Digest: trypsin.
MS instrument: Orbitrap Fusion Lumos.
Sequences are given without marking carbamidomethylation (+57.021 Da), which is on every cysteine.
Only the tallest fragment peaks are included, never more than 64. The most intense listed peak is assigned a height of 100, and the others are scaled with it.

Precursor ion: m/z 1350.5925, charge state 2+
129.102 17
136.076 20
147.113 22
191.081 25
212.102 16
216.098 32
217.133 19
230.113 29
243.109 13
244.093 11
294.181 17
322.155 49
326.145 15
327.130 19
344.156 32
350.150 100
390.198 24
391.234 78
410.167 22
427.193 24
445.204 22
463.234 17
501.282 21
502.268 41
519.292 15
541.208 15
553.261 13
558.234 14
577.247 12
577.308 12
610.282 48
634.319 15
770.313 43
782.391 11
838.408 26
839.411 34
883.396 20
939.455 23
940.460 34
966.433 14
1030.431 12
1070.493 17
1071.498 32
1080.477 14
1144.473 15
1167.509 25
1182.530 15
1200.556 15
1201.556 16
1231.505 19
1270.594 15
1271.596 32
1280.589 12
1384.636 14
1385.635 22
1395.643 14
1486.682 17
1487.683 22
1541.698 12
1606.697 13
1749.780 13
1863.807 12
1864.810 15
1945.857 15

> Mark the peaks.
y1-18 = 129.102; immonium Y = 136.076; y1 = 147.113; a2 = 322.155; b2 = 350.150; y3 = 390.198; b3 = 463.234; y4 = 553.261; y5 = 610.282; y6 = 770.313; y7 = 883.396; y8-64 = 966.433; y8 = 1030.431; y9-64 = 1080.477; y9 = 1144.473; y20-17^2 = 1167.509; y10 = 1231.505; y11-64 = 1280.589; y13-64 = 1541.698

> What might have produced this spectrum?
YWITQGQAM[+15.9949]FNLSNM[+15.9949]LCGYNEK
Estimated probability: 99%

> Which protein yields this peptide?
Cell envelope biogenesis protein OmpA (CLI71_03595, A0A2A6EGI4), residues 111 to 132.